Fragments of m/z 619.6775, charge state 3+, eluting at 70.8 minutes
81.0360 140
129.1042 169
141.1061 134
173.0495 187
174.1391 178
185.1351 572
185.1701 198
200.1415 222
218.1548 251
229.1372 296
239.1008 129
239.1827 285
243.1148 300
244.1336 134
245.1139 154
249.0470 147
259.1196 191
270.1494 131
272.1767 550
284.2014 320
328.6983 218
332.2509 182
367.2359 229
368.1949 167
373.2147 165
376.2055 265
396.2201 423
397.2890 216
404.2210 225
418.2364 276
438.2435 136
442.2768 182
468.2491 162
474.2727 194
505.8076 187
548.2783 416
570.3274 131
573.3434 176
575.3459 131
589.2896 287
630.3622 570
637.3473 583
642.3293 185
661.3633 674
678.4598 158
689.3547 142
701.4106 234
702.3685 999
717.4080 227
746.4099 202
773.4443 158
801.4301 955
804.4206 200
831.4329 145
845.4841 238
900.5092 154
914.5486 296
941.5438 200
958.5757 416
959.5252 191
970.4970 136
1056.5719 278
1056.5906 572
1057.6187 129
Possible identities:
  M(+15.99)RVEGLVPANIIGSGEAK (90%)
PTMs: oxidation on M1 | Formula: C79H137N23O26S | Calculated mass: 1855.9826 Da | Precursor mass error: +15.1 ppm | Order taken from the database: M1-G5, A9-I11, G13-S14, G15-E16, A17-K18
Ions assigned:
702.37  b6+
801.43  b7+
661.36  y7+
548.28  y6+
284.20  internal IIG
589.29  b5+
1056.57  y11+
218.15  y2+
367.24  internal GLVP
404.22  y4+
200.14  y2-H2O+
941.54  y10-H2O+
959.53  y10+
129.10  y1-H2O+
773.44  a7+

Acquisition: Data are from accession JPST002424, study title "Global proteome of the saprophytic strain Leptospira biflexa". Leptospira biflexa cell proteins separated by SDS-PAGE; lanes cut into sections, in-gel digested, analysed by LC-MS/MS on a Q Exactive. Sample details: organism: Leptospira biflexa; strain: serovar Patoc strain Patoc 1 (Paris); fraction: gel section 9. The digestion used trypsin. Acquired on Q Exactive.